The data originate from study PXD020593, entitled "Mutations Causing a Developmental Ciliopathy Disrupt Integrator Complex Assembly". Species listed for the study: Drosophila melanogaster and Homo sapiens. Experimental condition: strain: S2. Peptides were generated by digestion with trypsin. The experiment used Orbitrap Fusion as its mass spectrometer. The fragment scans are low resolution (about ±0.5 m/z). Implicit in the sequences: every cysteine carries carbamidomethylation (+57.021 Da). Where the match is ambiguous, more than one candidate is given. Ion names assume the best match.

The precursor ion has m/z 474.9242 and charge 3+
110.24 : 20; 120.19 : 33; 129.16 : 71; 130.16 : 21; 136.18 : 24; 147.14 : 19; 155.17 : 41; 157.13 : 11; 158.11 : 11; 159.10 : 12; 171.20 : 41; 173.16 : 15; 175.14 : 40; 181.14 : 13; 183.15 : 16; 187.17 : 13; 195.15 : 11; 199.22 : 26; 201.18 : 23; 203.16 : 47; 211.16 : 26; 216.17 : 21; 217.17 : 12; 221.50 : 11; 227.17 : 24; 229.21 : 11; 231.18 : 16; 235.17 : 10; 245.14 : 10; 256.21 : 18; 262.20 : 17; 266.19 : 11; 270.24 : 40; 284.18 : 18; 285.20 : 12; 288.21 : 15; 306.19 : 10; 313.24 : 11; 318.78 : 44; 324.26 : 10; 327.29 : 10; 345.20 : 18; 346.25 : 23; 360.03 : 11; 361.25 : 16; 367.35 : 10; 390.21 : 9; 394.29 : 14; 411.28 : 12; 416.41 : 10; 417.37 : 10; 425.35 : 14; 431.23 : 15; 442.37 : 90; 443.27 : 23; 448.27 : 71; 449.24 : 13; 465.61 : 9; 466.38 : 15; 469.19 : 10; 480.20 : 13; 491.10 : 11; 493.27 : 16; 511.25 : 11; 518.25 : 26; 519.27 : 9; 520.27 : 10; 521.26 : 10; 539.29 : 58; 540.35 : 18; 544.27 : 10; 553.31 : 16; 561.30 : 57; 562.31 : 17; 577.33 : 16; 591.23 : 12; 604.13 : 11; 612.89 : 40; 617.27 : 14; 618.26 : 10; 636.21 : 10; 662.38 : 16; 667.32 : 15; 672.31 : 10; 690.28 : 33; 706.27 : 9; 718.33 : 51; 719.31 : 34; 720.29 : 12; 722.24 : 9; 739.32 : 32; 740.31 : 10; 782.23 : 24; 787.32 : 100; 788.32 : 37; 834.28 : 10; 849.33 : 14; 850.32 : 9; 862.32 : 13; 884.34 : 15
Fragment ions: y1-H2O+ (157.13); y1+ (175.14); b2+ (216.17); y2-NH3+ (245.14); y2+ (262.20); b5++ (270.24); b6++ (318.78); b3+ (345.20); y3+ (361.25); b7++ (367.35); y7++ (394.29); y4-NH3+ (431.23); y4+ (448.27); y4+ 13C (449.24); b5-H2O+ (521.26); b5+ (539.29); b5+ 13C (540.35); y5+ (561.30); y5+ 13C (562.31); y6+ (690.28); y7+ (787.32); y7+ 13C (788.32)
Best candidate: SKEPPPPEISVSR
How sure: 0.99
Competing matches: none found
Formula: C62H103N17O21
Calculated monoisotopic mass: 1421.7514 Da
Mass error: -0.5 ppm
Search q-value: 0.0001
Measured neutral mass: 1421.751 Da
Residues the ladder does not order: S1-K2